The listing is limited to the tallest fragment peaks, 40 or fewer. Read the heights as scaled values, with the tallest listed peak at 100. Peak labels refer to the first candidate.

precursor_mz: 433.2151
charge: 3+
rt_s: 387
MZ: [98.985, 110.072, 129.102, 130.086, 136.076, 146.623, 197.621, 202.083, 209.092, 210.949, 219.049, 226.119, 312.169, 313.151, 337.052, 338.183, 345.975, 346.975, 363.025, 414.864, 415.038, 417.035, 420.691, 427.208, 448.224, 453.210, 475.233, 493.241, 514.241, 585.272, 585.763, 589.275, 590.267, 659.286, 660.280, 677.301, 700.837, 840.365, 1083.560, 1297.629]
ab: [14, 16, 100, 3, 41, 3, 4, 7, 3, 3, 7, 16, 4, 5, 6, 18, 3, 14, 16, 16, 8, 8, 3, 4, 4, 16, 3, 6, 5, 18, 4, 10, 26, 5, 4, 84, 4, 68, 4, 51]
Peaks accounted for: 338.183: y2, 453.210: y3, 590.267: y4, 677.301: y5, 840.365: y6, 585.272: y9++, 659.286: y5-H2O, 660.280: y5-NH3, 312.169: b3-H2O, 313.151: b3-NH3, 427.208: prec-H2O+++, 1297.629: prec, 202.083: internal SN, 493.241: internal SNKY, 110.072: immonium H, 136.076: immonium Y
Putative IDs:
  KSNKYSHDRY (0.99)
Modifications: none
Elemental formula: C56H84N18O18
Monoisotopic mass: 1296.6211 Da
Precursor mass error: +1.8 ppm
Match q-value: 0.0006
From protein: Zinc finger protein 106 (ZNF106, Q9H2Y7)
Position in protein: 269-278
Measured neutral mass: 1296.623 Da

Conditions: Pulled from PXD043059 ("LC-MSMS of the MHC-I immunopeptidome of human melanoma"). Material from Homo sapiens was analysed. Conditions of this sample: extract: MHC class I immunoprecipitated peptides. These peptides were analyzed without prior protease digestion. Instrument of acquisition: orbitrap.